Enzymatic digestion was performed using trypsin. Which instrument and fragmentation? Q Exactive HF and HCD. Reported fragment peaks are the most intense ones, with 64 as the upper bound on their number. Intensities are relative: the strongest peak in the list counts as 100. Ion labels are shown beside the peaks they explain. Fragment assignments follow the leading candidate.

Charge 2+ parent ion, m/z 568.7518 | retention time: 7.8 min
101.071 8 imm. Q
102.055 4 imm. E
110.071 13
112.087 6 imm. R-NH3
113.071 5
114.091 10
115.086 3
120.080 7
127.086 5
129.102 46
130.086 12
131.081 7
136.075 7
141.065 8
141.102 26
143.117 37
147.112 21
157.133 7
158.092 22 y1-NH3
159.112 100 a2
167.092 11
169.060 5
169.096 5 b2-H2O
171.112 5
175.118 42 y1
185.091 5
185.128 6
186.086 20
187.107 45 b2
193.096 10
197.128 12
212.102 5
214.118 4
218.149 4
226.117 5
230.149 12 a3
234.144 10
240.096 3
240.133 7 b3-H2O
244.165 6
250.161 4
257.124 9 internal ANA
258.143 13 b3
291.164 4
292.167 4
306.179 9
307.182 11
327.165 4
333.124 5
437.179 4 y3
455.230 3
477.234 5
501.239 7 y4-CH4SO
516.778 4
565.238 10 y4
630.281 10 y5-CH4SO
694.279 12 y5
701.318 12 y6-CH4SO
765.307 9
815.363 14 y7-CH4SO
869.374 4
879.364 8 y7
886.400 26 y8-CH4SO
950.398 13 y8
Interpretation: SVANAEQM[Oxidation]DR
Certainty: almost certain, 99%
Modifications: oxidation on M8
Chemical formula: C43H73N15O19S
Monoisotopic mass: 1135.4928 Da
Explained intensity: 50%